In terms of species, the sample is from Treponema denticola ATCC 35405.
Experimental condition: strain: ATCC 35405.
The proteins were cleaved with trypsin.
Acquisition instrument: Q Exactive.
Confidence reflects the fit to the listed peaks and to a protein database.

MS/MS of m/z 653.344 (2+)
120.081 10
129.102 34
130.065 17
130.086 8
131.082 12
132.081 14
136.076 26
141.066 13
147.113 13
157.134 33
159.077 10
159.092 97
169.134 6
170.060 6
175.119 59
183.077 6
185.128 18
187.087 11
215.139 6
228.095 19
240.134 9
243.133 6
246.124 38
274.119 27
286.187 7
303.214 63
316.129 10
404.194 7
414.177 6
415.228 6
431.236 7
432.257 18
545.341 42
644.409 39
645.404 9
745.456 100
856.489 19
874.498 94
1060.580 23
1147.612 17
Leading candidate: GTSWETVIEKR
Confidence: near certain
Mods: none | Monoisotopic mass: 1304.6725 Da | Intensity explained: 76% | Backbone bonds with an ion: 9 of 10 | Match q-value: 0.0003 | Protein: Lipoprotein (TDE_0753, Q73PP4) | Precursor neutral mass: 1304.673 Da
Assigned peaks:
120.081 10 ?
129.102 34 ?
130.065 17 ?
130.086 8 ?
131.082 12 a2
132.081 14 ?
136.076 26 ?
141.066 13 b2-18
147.113 13 ?
157.134 33 ?
159.077 10 b2
159.092 97 W immonium
169.134 6 ?
170.060 6 ?
175.119 59 y1
183.077 6 ?
185.128 18 ?
187.087 11 ?
215.139 6 int(IE-28)
228.095 19 b3-18
240.134 9 ?
243.133 6 int(IE)
246.124 38 int(SW-28)
274.119 27 int(SW)
286.187 7 y2-17
303.214 63 y2
316.129 10 int(WE)
404.194 7 ?
414.177 6 b4-18
415.228 6 y3-17
431.236 7 ?
432.257 18 y3
545.341 42 y4
644.409 39 y5
645.404 9 ?
745.456 100 y6
856.489 19 y7-18
874.498 94 y7
1060.580 23 y8
1147.612 17 y9